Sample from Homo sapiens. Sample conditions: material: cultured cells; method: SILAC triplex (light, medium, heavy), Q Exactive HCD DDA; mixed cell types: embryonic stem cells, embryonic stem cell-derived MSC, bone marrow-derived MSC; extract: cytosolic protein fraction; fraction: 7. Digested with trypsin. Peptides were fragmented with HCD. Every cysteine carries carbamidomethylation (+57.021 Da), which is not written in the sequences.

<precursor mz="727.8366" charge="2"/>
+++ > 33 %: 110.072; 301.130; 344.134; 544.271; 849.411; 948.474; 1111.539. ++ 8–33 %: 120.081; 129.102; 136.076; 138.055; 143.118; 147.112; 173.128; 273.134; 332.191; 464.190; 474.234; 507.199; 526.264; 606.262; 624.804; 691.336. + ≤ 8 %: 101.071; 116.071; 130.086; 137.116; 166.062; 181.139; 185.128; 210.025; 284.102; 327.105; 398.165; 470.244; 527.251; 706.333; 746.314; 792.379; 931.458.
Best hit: [Carbamyl]-YHYVGTFPDGQK (confident)
Elemental formula: C67H91N17O20 | Calculated monoisotopic mass: 1453.6626 Da | Matched intensity: 85% | Protein: Peptidyl-prolyl cis-trans isomerase FKBP9 (FKBP9, O95302) | Position in protein: 59-70 | Species: Homo sapiens | Measured neutral mass: 1453.659 Da
Annotated peaks: 101.071 = imm(Q), 110.072 = imm(H), 120.081 = imm(F), 129.102 = y1-H2O, 130.086 = y1-NH3, 136.076 = imm(Y), 147.112 = y1, 273.134 = HY-CO internal, 301.130 = HY internal, 332.191 = y3, 344.134 = b2, 398.165 = PDGQ internal, 507.199 = b3, 526.264 = y5-H2O, 527.251 = y5-NH3, 544.271 = y5, 606.262 = b4, 624.804 = y11 2+, 691.336 = y6, 746.314 = b6-H2O, 792.379 = y7, 849.411 = y8, 931.458 = y9-NH3, 948.474 = y9, 1111.539 = y10